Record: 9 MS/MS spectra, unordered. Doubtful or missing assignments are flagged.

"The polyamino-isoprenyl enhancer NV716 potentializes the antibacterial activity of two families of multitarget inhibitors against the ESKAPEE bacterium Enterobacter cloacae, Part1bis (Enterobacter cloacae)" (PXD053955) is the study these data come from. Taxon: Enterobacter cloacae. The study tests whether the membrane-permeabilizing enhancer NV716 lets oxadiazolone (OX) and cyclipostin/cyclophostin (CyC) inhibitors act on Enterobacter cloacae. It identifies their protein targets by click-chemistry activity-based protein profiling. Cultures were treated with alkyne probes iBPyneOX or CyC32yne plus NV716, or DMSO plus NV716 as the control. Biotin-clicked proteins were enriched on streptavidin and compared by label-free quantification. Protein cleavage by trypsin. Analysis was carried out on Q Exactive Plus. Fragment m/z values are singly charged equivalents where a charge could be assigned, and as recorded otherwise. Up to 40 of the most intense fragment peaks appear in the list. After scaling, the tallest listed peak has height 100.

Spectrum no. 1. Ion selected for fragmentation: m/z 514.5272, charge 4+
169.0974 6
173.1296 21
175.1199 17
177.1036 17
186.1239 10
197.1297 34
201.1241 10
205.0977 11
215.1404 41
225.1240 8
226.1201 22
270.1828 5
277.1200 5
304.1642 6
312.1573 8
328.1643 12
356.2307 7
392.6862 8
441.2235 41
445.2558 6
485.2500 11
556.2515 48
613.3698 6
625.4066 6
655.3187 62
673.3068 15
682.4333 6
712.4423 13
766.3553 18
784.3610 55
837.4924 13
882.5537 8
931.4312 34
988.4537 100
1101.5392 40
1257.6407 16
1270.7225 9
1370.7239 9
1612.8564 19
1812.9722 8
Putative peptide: ELSLGK[Carbamidomethyl]LGVLGFEVDHER
Match probability: 0.70
Other possibilities: another sequence or form 0.30
Peak annotations:
169.0974 6 n/a
173.1296 21 int(LS-CO)
175.1199 17 y1
177.1036 17 int(GF-CO)
186.1239 10 n/a
197.1297 34 n/a
201.1241 10 int(LS)
205.0977 11 int(GF)
215.1404 41 a2
225.1240 8 b2-H2O
226.1201 22 n/a
270.1828 5 int(LGV)
277.1200 5 int(FE)
304.1642 6 y2
312.1573 8 b3-H2O
328.1643 12 y5(2+)
356.2307 7 int(LGK[Carbamidomethyl])
392.6862 8 y6(2+)
441.2235 41 y3
445.2558 6 n/a
485.2500 11 n/a
556.2515 48 y4
613.3698 6 n/a
625.4066 6 n/a
655.3187 62 y5
673.3068 15 n/a
682.4333 6 n/a
712.4423 13 n/a
766.3553 18 y6-H2O
784.3610 55 y6
837.4924 13 b8-H2O
882.5537 8 n/a
931.4312 34 y7
988.4537 100 y8
1101.5392 40 y9
1257.6407 16 y11
1270.7225 9 n/a
1370.7239 9 y12
1612.8564 19 y14
1812.9722 8 y16

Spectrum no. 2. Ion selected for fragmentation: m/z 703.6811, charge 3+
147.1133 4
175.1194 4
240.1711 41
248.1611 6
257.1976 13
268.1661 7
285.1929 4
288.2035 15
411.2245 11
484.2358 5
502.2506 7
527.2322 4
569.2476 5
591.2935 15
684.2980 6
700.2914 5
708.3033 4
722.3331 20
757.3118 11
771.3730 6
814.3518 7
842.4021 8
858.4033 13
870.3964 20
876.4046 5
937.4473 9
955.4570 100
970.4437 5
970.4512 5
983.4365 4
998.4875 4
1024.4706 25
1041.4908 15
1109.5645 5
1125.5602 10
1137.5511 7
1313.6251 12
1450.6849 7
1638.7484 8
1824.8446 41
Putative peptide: K[Carbamyl]ISVMGHGMGIPSC[Carbamidomethyl]SIYTK
Match probability: 0.75
Other possibilities: [Carbamyl]-KISVMGHGMGIPSC[Carbamidomethyl]SIYTK 0.15
Peak annotations under the best match:
147.1133 4 y1
175.1194 4 n/a
240.1711 41 n/a
248.1611 6 y2
257.1976 13 a2
268.1661 7 b2-NH3
285.1929 4 b2
288.2035 15 n/a
411.2245 11 y3
484.2358 5 n/a
502.2506 7 n/a
527.2322 4 n/a
569.2476 5 n/a
591.2935 15 n/a
684.2980 6 n/a
700.2914 5 n/a
708.3033 4 int(PSC[Carbamidomethyl]SIY)
722.3331 20 n/a
757.3118 11 n/a
771.3730 6 y6
814.3518 7 n/a
842.4021 8 n/a
858.4033 13 y7
870.3964 20 n/a
876.4046 5 n/a
937.4473 9 y8-H2O
955.4570 100 y8
970.4437 5 n/a
970.4512 5 n/a
983.4365 4 n/a
998.4875 4 n/a
1024.4706 25 b10-NH3
1041.4908 15 b10
1109.5645 5 n/a
1125.5602 10 y10
1137.5511 7 b11-NH3
1313.6251 12 y12
1450.6849 7 y13
1638.7484 8 y15
1824.8446 41 y17

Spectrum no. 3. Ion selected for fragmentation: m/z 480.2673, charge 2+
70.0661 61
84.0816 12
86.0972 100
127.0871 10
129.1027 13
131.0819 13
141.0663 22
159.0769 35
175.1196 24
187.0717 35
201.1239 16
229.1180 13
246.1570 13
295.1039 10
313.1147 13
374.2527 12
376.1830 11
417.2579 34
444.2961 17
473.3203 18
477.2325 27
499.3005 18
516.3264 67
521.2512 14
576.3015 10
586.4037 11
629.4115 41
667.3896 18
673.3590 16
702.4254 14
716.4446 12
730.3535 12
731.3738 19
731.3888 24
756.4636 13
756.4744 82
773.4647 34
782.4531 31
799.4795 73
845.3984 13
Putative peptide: ADGSLVK[Carbamyl]AR
Match probability: 0.90
Peak annotations:
70.0661 61 n/a
84.0816 12 n/a
86.0972 100 Imm-L/I
127.0871 10 n/a
129.1027 13 n/a
131.0819 13 n/a
141.0663 22 n/a
159.0769 35 a2
175.1196 24 y1
187.0717 35 b2
201.1239 16 int(SL)
229.1180 13 n/a
246.1570 13 y2
295.1039 10 n/a
313.1147 13 b4-H2O
374.2527 12 n/a
376.1830 11 n/a
417.2579 34 y3
444.2961 17 n/a
473.3203 18 n/a
477.2325 27 n/a
499.3005 18 y4-NH3
516.3264 67 y4
521.2512 14 n/a
576.3015 10 n/a
586.4037 11 n/a
629.4115 41 y5
667.3896 18 n/a
673.3590 16 n/a
702.4254 14 n/a
716.4446 12 y6
730.3535 12 n/a
731.3738 19 n/a
731.3888 24 n/a
756.4636 13 n/a
756.4744 82 n/a
773.4647 34 y7
782.4531 31 n/a
799.4795 73 n/a
845.3984 13 n/a

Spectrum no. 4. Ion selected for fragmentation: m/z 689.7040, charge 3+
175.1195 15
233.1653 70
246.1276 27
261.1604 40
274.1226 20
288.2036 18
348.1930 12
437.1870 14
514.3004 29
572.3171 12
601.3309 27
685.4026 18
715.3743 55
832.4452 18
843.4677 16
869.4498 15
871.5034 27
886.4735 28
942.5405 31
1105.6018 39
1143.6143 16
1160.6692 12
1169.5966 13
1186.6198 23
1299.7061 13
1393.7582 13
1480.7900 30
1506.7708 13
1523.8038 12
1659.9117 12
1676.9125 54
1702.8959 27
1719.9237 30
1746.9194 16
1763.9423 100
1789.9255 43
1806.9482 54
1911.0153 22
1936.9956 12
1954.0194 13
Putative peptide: not identified

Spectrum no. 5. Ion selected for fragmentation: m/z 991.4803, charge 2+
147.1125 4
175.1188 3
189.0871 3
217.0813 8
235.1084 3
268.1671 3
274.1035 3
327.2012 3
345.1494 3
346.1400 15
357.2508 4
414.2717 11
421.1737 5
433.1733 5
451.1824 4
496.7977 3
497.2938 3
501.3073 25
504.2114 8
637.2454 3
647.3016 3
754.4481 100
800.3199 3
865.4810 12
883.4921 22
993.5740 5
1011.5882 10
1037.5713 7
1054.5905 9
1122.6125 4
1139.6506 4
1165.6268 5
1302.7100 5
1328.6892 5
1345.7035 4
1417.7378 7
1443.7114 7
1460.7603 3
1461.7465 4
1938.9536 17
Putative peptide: DTFSADYQK[Carbamyl]EPGVSGPLK
Match probability: 0.90
Peak annotations:
147.1125 4 y1
175.1188 3 n/a
189.0871 3 a2
217.0813 8 b2
235.1084 3 int(FS)
268.1671 3 int(GPL)
274.1035 3 int(SAD)
327.2012 3 n/a
345.1494 3 n/a
346.1400 15 b3-H2O
357.2508 4 y3
414.2717 11 y4
421.1737 5 int(FSAD)
433.1733 5 b4-H2O
451.1824 4 b4
496.7977 3 n/a
497.2938 3 n/a
501.3073 25 y5
504.2114 8 b5-H2O
637.2454 3 b6
647.3016 3 n/a
754.4481 100 y8
800.3199 3 b7
865.4810 12 y9-H2O
883.4921 22 y9
993.5740 5 n/a
1011.5882 10 n/a
1037.5713 7 y10-NH3
1054.5905 9 y10
1122.6125 4 n/a
1139.6506 4 n/a
1165.6268 5 y11-NH3
1302.7100 5 n/a
1328.6892 5 y12-NH3
1345.7035 4 y12
1417.7378 7 n/a
1443.7114 7 y13-NH3
1460.7603 3 y13
1461.7465 4 n/a
1938.9536 17 n/a

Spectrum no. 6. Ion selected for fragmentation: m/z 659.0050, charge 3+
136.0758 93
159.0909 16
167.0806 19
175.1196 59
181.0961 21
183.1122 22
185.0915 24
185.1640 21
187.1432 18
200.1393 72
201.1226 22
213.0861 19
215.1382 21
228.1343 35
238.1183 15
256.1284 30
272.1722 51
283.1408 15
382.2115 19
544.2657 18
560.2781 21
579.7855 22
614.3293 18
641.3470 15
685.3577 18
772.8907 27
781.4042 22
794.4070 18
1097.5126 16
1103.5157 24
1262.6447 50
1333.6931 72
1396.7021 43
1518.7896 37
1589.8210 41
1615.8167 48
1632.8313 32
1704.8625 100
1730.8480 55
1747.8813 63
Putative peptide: NLDAGK[Carbamyl]AGVEVDDRGFIR
Match probability: 0.40
Other possibilities: another sequence or form 0.60
Peak annotations:
136.0758 93 n/a
159.0909 16 n/a
167.0806 19 n/a
175.1196 59 y1
181.0961 21 n/a
183.1122 22 n/a
185.0915 24 n/a
185.1640 21 n/a
187.1432 18 n/a
200.1393 72 a2
201.1226 22 n/a
213.0861 19 n/a
215.1382 21 n/a
228.1343 35 b2
238.1183 15 n/a
256.1284 30 n/a
272.1722 51 n/a
283.1408 15 n/a
382.2115 19 y6(2+)
544.2657 18 n/a
560.2781 21 n/a
579.7855 22 n/a
614.3293 18 n/a
641.3470 15 n/a
685.3577 18 n/a
772.8907 27 y14-NH3(2+)
781.4042 22 y14(2+)
794.4070 18 n/a
1097.5126 16 n/a
1103.5157 24 n/a
1262.6447 50 y11
1333.6931 72 y12
1396.7021 43 n/a
1518.7896 37 n/a
1589.8210 41 n/a
1615.8167 48 y15-NH3
1632.8313 32 y15
1704.8625 100 n/a
1730.8480 55 y16-NH3
1747.8813 63 y16

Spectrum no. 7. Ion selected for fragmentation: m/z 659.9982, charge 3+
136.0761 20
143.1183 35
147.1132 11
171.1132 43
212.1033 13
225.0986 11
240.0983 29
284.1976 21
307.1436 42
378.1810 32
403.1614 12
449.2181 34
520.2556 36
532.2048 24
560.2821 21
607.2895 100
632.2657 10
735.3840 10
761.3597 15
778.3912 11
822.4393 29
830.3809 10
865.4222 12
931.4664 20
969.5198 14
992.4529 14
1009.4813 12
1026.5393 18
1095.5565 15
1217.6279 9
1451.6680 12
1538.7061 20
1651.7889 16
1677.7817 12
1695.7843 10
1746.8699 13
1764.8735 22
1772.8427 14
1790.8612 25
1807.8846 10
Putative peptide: VALLSHSNFGSSK[Carbamyl]SAAAC[Carbamidomethyl]K
Match probability: 0.90
Peak annotations:
136.0761 20 n/a
143.1183 35 a2
147.1132 11 y1
171.1132 43 b2
212.1033 13 n/a
225.0986 11 int(SH)
240.0983 29 n/a
284.1976 21 b3
307.1436 42 y2
378.1810 32 y3
403.1614 12 n/a
449.2181 34 y4
520.2556 36 y5
532.2048 24 n/a
560.2821 21 n/a
607.2895 100 y6
632.2657 10 n/a
735.3840 10 n/a
761.3597 15 y7-NH3
778.3912 11 y7
822.4393 29 n/a
830.3809 10 n/a
865.4222 12 y8
931.4664 20 n/a
969.5198 14 b9
992.4529 14 y10-NH3
1009.4813 12 y10
1026.5393 18 b10
1095.5565 15 b11-H2O
1217.6279 9 n/a
1451.6680 12 n/a
1538.7061 20 n/a
1651.7889 16 n/a
1677.7817 12 y16-NH3
1695.7843 10 n/a
1746.8699 13 n/a
1764.8735 22 n/a
1772.8427 14 n/a
1790.8612 25 y17-NH3
1807.8846 10 y17

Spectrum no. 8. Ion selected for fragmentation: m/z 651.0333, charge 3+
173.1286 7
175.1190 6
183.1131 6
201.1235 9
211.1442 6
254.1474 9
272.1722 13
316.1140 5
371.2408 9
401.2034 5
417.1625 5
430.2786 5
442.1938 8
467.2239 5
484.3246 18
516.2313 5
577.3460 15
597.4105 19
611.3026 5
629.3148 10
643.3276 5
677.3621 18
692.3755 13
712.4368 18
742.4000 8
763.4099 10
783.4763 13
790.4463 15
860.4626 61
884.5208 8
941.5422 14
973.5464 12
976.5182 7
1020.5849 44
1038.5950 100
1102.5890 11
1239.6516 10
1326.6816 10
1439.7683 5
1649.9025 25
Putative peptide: VTAEDILK[Carbamyl]PGTADILVPR
Match probability: 0.90
Peak annotations:
173.1286 7 a2
175.1190 6 y1
183.1131 6 b2-H2O
201.1235 9 b2
211.1442 6 n/a
254.1474 9 b3-H2O
272.1722 13 y2
316.1140 5 int(AED)
371.2408 9 y3
401.2034 5 b4
417.1625 5 int(TAED)
430.2786 5 n/a
442.1938 8 int(PGTAD)
467.2239 5 n/a
484.3246 18 y4
516.2313 5 b5
577.3460 15 n/a
597.4105 19 y5
611.3026 5 b6-H2O
629.3148 10 b6
643.3276 5 n/a
677.3621 18 n/a
692.3755 13 n/a
712.4368 18 y6
742.4000 8 b7
763.4099 10 n/a
783.4763 13 y7
790.4463 15 n/a
860.4626 61 n/a
884.5208 8 y8
941.5422 14 y9
973.5464 12 n/a
976.5182 7 n/a
1020.5849 44 y10-H2O
1038.5950 100 y10
1102.5890 11 n/a
1239.6516 10 b12
1326.6816 10 n/a
1439.7683 5 n/a
1649.9025 25 n/a

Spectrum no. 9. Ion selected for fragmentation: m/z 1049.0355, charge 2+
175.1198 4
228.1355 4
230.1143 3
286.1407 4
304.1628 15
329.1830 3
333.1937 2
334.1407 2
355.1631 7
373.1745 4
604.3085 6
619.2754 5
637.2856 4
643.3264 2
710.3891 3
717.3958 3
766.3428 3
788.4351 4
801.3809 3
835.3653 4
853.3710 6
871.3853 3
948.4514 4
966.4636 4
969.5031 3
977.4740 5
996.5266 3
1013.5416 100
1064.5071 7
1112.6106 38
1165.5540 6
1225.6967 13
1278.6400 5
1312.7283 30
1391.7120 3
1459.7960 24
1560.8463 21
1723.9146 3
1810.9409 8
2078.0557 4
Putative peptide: DGISYTFSIVPQALGKDER isolated at M+1
Match probability: 0.99
Peak annotations:
175.1198 4 y1
228.1355 4 n/a
230.1143 3 n/a
286.1407 4 b3
304.1628 15 y2
329.1830 3 n/a
333.1937 2 n/a
334.1407 2 n/a
355.1631 7 b4-H2O
373.1745 4 b4
604.3085 6 y5
619.2754 5 b6-H2O
637.2856 4 b6
643.3264 2 n/a
710.3891 3 n/a
717.3958 3 y6
766.3428 3 b7-H2O
788.4351 4 y7
801.3809 3 n/a
835.3653 4 n/a
853.3710 6 b8-H2O
871.3853 3 b8
948.4514 4 n/a
966.4636 4 b9-H2O
969.5031 3 n/a
977.4740 5 n/a
996.5266 3 n/a
1013.5416 100 y9
1064.5071 7 n/a
1112.6106 38 y10
1165.5540 6 n/a
1225.6967 13 y11
1278.6400 5 n/a
1312.7283 30 y12
1391.7120 3 n/a
1459.7960 24 y13
1560.8463 21 y14
1723.9146 3 y15
1810.9409 8 y16
2078.0557 4 n/a